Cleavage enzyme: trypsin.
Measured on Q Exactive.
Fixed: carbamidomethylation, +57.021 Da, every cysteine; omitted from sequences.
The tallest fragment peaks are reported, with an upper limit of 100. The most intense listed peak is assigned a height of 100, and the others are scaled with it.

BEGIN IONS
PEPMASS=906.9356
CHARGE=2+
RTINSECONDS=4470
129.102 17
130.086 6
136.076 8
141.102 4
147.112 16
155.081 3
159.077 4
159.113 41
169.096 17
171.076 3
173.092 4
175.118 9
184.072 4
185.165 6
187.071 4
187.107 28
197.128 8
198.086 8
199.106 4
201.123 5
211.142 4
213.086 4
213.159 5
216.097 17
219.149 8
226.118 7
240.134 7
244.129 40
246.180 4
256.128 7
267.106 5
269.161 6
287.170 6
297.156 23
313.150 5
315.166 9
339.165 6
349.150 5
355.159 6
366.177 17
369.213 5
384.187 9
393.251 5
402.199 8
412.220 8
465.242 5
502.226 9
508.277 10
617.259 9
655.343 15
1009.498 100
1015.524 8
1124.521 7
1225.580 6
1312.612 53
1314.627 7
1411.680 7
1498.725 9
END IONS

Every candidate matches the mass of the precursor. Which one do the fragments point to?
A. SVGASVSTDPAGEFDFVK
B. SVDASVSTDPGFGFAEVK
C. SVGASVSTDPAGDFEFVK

A, peptide SVGASVSTDPAGEFDFVK. Per candidate, the matched b and y ions number 15 for A, 3 for B and 13 for C.

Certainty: 99%
Interpreted peaks: {"129.102": "y1-H2O", "130.086": "y1-NH3", "147.112": "y1", "159.077": "AS internal", "159.113": "a2", "169.096": "b2-H2O", "187.071": "GE internal", "187.107": "b2", "198.086": "GAS-H2O internal", "213.086": "DP internal", "216.097": "GAS internal", "226.118": "b3-H2O", "244.129": "b3", "246.180": "y2", "287.170": "a4", "297.156": "b4-H2O", "315.166": "b4", "355.159": "PAGE internal", "384.187": "b5-H2O", "393.251": "y3", "402.199": "b5", "502.226": "PAGEF internal", "508.277": "y4", "617.259": "PAGEFD internal", "655.343": "y5", "1009.498": "y9", "1124.521": "y10", "1225.580": "y11", "1312.612": "y12", "1411.680": "y13", "1498.725": "y14"}